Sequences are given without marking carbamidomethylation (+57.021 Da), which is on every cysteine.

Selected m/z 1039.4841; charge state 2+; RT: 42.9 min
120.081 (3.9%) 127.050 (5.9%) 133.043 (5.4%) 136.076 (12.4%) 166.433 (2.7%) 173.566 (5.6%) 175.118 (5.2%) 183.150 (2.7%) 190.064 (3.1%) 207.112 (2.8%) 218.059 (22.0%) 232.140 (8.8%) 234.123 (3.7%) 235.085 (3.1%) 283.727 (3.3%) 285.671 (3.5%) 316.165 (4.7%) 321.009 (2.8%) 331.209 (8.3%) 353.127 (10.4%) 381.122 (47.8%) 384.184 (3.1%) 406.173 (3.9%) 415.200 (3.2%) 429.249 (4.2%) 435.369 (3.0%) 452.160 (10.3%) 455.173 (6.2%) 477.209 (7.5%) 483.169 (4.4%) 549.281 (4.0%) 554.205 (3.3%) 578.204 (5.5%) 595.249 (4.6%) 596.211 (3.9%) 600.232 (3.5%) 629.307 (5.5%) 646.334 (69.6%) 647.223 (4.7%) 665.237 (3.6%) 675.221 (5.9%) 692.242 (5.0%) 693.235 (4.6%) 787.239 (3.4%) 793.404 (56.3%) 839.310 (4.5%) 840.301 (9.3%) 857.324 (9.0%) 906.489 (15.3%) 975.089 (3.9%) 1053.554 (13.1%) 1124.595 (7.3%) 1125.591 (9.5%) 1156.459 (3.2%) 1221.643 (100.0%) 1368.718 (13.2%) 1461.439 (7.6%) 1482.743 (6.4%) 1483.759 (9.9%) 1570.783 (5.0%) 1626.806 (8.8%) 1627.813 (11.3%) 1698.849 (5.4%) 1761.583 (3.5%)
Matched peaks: {"175.118": "y1", "232.140": "y2", "331.209": "y3", "549.281": "y5", "646.334": "y6", "793.404": "y7", "906.489": "y8", "1053.554": "y9", "1124.595": "y10", "1221.643": "y11", "1368.718": "y12", "1482.743": "y13", "1626.806": "y15", "218.059": "b2", "381.122": "b3", "452.160": "b4", "596.211": "b6", "857.324": "b8", "629.307": "y6-NH3", "578.204": "b6-H2O", "692.242": "b7-H2O", "693.235": "b7-NH3", "839.310": "b8-H2O", "840.301": "b8-NH3", "133.043": "a1", "190.064": "a2", "353.127": "a3", "316.165": "int(FPA)", "406.173": "int(GSNF)", "415.200": "int(PSMV)", "429.249": "int(PAFI)", "120.081": "imm F", "136.076": "imm Y", "1125.591": "y10 M+1", "1483.759": "y13 M+1", "1627.813": "y15 M+1"}
Suggested sequence: CGYAGSNFPAFIFPSMVGR
Estimated probability: 99%
Chemical formula: C95H136N24O25S2
Calculated monoisotopic mass: 2076.9550 Da
Explained intensity: 82%
Bonds covered: 15 of 18
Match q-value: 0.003
Measured neutral mass: 2076.954 Da

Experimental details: The sample was digested using trypsin. The mass spectrometer was Orbitrap Fusion.